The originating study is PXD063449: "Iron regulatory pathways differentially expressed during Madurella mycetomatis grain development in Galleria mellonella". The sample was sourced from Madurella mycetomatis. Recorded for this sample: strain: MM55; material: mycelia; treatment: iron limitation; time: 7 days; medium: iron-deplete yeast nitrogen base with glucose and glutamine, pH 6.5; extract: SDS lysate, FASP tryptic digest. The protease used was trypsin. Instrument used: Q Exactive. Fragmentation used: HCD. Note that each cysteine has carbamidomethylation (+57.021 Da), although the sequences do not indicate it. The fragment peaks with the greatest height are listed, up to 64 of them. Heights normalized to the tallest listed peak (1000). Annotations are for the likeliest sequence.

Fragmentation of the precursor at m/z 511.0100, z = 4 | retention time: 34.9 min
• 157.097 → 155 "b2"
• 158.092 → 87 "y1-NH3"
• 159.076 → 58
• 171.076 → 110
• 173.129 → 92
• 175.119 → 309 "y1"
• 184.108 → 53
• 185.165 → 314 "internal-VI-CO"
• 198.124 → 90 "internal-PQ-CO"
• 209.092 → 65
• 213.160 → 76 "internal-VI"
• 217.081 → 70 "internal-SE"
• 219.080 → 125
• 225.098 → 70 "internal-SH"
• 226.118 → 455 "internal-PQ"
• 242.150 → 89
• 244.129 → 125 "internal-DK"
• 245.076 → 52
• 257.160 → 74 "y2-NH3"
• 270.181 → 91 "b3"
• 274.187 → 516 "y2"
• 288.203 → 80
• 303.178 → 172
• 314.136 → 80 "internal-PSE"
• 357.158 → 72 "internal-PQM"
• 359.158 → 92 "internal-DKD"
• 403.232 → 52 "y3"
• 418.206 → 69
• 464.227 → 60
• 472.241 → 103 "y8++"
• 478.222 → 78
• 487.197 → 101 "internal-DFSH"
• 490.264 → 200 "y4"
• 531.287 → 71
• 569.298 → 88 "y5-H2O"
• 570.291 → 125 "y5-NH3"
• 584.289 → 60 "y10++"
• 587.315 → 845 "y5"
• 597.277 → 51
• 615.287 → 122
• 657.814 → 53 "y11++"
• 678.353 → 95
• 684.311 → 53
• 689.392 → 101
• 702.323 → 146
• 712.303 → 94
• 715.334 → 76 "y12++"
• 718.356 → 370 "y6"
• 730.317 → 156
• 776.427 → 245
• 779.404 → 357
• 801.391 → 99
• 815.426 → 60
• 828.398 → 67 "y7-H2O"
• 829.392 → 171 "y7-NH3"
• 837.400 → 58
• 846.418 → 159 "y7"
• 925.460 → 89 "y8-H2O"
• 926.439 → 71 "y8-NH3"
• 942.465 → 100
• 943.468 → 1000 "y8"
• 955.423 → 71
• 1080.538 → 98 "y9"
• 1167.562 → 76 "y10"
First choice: GVIVDKDFSHPQMPSEVR
Posterior probability: 0.99
Mods: none
Molecular formula: C89H141N25O28S
Calculated mass: 2040.0099 Da
Explained intensity: 68%
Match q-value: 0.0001
Measured neutral mass: 2040.011 Da
Residues the ladder does not order: G1-V2, V4-K6